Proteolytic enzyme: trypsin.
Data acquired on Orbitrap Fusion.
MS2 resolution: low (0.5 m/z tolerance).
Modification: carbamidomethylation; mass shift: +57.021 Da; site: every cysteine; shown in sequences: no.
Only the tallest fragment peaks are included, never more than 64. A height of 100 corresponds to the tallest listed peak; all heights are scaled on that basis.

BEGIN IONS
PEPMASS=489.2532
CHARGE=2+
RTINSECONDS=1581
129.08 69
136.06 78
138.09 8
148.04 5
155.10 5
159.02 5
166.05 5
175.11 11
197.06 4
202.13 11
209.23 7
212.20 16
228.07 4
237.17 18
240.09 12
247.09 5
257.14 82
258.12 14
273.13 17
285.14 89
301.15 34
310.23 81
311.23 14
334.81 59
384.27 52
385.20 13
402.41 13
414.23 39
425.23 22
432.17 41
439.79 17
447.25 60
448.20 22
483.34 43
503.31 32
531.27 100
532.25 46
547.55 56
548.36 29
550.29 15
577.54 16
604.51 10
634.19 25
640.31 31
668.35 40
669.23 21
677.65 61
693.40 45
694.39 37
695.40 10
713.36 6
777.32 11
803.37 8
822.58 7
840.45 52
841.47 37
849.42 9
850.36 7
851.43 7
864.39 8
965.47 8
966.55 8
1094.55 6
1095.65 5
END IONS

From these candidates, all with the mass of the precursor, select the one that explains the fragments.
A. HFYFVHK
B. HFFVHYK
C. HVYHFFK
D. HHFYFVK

Option B, HFFVHYK.

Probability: 99%
Marked peaks:
m/z 129.08: y1-H2O
m/z 136.06: immonium Y
m/z 257.14: a2
m/z 285.14: b2
m/z 310.23: y2
m/z 334.81: b5²⁺
m/z 414.23: b3-H2O
m/z 432.17: b3
m/z 447.25: y3
m/z 448.20: y3 M+1
m/z 531.27: b4
m/z 532.25: b4 M+1
m/z 668.35: b5
m/z 669.23: b5 M+1
m/z 693.40: y5
m/z 803.37: a6
m/z 840.45: y6